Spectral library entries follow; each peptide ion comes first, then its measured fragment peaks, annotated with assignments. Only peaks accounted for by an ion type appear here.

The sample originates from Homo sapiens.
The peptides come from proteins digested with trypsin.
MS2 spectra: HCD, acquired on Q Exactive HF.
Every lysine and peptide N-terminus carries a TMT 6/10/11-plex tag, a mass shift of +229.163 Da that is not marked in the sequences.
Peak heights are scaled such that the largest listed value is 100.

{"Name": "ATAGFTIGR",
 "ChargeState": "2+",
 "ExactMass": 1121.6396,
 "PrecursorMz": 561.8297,
 "peak_mz": [822.450, 778.432, 760.423, 677.385, 552.823, 530.314, 402.257, 301.208, 273.213, 230.171, 215.115, 175.120, 158.093, 120.081, 112.088],
 "intensity": [7, 18, 5, 13, 7, 10, 8, 17, 17, 100, 7, 18, 7, 12, 7],
 "label": ["y8", "b6", "b6-H2O", "b5", "precursor-H2O 2+", "b4", "b2", "b1", "a1", "cleaved tag", "y2-NH3", "y1", "y1-NH3", "imm. F", "imm. R-NH3"]}
Chance of being right: 99%

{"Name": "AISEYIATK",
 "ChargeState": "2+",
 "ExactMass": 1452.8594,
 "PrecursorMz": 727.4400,
 "peak_mz": [1153.670, 1078.597, 1040.581, 977.558, 906.514, 824.512, 793.433, 765.440, 718.434, 661.447, 630.367, 548.361, 501.326, 477.325, 414.293, 386.299, 376.276, 301.208, 273.213, 230.171],
 "intensity": [17, 7, 24, 9, 25, 21, 36, 9, 17, 6, 32, 38, 11, 27, 32, 11, 25, 56, 31, 100],
 "label": ["y8", "b8", "y7", "b7", "b6", "y5", "b5", "a5", "precursor-H2O 2+", "y4", "b4", "y3", "b3", "y2", "b2", "a2", "y1", "b1", "a1", "cleaved tag"]}
Chance of being right: 99%

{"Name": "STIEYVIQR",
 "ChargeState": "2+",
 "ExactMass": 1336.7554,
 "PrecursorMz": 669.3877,
 "peak_mz": [1035.594, 1021.571, 922.512, 920.520, 894.517, 823.443, 807.441, 795.450, 678.395, 660.379, 632.383, 531.336, 515.333, 513.324, 503.342, 418.251, 416.262, 399.237, 392.182, 390.256, 317.203, 303.178, 289.208, 286.152, 242.150, 230.171, 175.120, 158.093, 157.109, 136.076, 112.088, 101.072],
 "intensity": [16, 21, 64, 10, 8, 91, 14, 8, 34, 100, 4, 18, 6, 4, 9, 24, 10, 12, 3, 6, 22, 8, 12, 26, 12, 60, 92, 9, 4, 36, 9, 9],
 "label": ["b7", "y8", "b6", "y7", "a6", "b5", "y6", "a5", "y5", "b4", "a4", "b3", "y4", "b3-H2O", "a3", "b2", "y3", "y3-NH3", "internal EYV", "a2", "b1", "y2", "a1", "y2-NH3", "internal IQ", "cleaved tag", "y1", "y1-NH3", "y1-H2O", "imm. Y", "imm. R-NH3", "imm. Q"]}
Chance of being right: 99%

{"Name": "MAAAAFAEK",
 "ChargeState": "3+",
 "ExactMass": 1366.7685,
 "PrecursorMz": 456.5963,
 "peak_mz": [792.427, 764.433, 723.424, 645.359, 617.364, 576.356, 574.322, 558.343, 546.325, 505.318, 503.285, 487.307, 475.291, 432.247, 404.255, 376.275, 361.210, 333.216, 244.158, 230.170, 219.113, 201.087, 191.118, 173.092, 120.081, 102.055],
 "intensity": [5, 1, 4, 44, 4, 26, 52, 3, 3, 34, 30, 6, 2, 11, 2, 33, 6, 2, 2, 20, 3, 2, 9, 4, 100, 3],
 "label": ["b6", "a6", "y4", "b5", "a5", "y3", "b4", "y3-H2O", "a4", "y2", "b3", "y2-H2O", "a3", "b2", "a2", "y1", "b1", "a1", "y2-H2O 2+", "cleaved tag", "internal AF", "internal AE", "internal AF-CO", "internal AE-CO", "imm. F", "imm. E"]}
Chance of being right: 90%

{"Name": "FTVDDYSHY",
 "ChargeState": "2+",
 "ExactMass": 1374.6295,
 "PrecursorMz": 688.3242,
 "peak_mz": [1057.507, 1039.497, 1029.509, 970.478, 942.477, 807.412, 692.383, 577.358, 478.288, 406.174, 377.240, 349.245, 319.141, 301.131, 230.171, 136.076, 120.081, 110.072],
 "intensity": [11, 12, 5, 12, 4, 40, 13, 6, 8, 5, 7, 4, 19, 7, 44, 19, 4, 100],
 "label": ["b7", "b7-H2O", "a7", "b6", "a6", "b5", "b4", "b3", "b2", "y3", "b1", "a1", "y2", "y2-H2O", "cleaved tag", "imm. Y", "imm. F", "imm. H"]}
Chance of being right: 99%

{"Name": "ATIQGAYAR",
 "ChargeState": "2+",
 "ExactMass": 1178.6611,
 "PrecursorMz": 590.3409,
 "peak_mz": [934.522, 906.522, 879.472, 778.422, 771.458, 743.464, 700.422, 665.339, 648.310, 643.401, 581.333, 537.280, 515.341, 487.345, 409.221, 402.256, 392.193, 374.261, 301.208, 273.213, 246.157, 235.108, 230.171, 229.130, 207.114, 175.120, 158.093, 157.109, 136.076, 112.088],
 "intensity": [24, 6, 34, 14, 66, 17, 47, 15, 6, 26, 18, 9, 31, 9, 6, 36, 21, 8, 35, 38, 8, 8, 100, 25, 9, 93, 23, 5, 74, 12],
 "label": ["b7", "a7", "y8", "y7", "b6", "a6", "b5", "y6", "y6-NH3", "b4", "precursor-H2O 2+", "y5", "b3", "a3", "y3", "b2", "y3-NH3", "a2", "b1", "a1", "y2", "internal AY", "cleaved tag", "y2-NH3", "internal AY-CO", "y1", "y1-NH3", "y1-H2O", "imm. Y", "imm. R-NH3"]}
Chance of being right: 99%